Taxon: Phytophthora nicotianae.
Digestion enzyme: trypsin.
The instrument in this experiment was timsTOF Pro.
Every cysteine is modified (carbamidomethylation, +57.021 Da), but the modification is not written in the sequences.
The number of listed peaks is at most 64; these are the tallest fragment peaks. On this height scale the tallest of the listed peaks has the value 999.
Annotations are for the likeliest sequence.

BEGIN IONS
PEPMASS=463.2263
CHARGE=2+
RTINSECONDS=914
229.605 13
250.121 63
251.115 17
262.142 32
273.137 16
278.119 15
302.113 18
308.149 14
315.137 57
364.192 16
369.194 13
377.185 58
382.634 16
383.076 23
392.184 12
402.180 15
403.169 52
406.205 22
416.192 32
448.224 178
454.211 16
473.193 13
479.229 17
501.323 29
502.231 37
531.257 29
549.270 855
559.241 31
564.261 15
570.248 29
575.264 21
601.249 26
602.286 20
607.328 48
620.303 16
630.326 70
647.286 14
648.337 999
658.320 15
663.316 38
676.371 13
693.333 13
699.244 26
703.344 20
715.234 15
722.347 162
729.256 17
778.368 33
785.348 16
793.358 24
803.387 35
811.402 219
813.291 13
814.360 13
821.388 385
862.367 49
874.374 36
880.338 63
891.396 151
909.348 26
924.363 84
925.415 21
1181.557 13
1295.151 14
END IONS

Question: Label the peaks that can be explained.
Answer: 262.142: y(2) +DK, 448.224: y(3) +W, 549.270: y(4) +T, 648.337: y(5) +V, 811.402: y(6) +Y, 406.205: y(6)^2+, 278.119: b(2) +NY, 377.185: b(3) +V, 531.257: y(4)-H2O, 630.326: y(5)-H2O, 647.286: b(5)-NH3, 250.121: a(2), 302.113: internal-WD, 364.192: internal-YVT, 502.231: internal-VTWD

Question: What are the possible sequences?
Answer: NYVTWDK (0.98)